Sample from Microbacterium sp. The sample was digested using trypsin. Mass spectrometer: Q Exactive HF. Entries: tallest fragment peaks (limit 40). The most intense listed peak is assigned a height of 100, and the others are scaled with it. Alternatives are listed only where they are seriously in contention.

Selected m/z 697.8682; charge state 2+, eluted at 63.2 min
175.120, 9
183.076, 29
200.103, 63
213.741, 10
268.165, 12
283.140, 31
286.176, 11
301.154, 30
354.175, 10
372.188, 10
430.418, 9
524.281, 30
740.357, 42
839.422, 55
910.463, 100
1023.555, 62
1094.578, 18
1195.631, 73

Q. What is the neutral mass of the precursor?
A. Computed: 1393.722 Da. Method: (m/z − 1.00728) × 2.

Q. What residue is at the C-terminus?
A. R = arginine.

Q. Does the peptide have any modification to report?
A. No modifications to list.

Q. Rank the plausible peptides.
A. AQTALAVTDTTFR, probability 99%

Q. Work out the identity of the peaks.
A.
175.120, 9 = y1
183.076, 29 = b2-NH3
200.103, 63 = b2
213.741, 10 = unknown
268.165, 12 = internal TAL-H2O
283.140, 31 = b3-H2O
286.176, 11 = internal TAL
301.154, 30 = b3
354.175, 10 = b4-H2O
372.188, 10 = b4
430.418, 9 = unknown
524.281, 30 = y4
740.357, 42 = y6
839.422, 55 = y7
910.463, 100 = y8
1023.555, 62 = y9
1094.578, 18 = y10
1195.631, 73 = y11

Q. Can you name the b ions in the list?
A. b2, b3 and b4.

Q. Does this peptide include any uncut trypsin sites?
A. The peptide contains none.

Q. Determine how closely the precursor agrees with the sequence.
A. Error in ppm: +1.2 (calculated m/z 697.8673).

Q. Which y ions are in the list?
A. y1, y4, y6, y7, y8, y9, y10 and y11.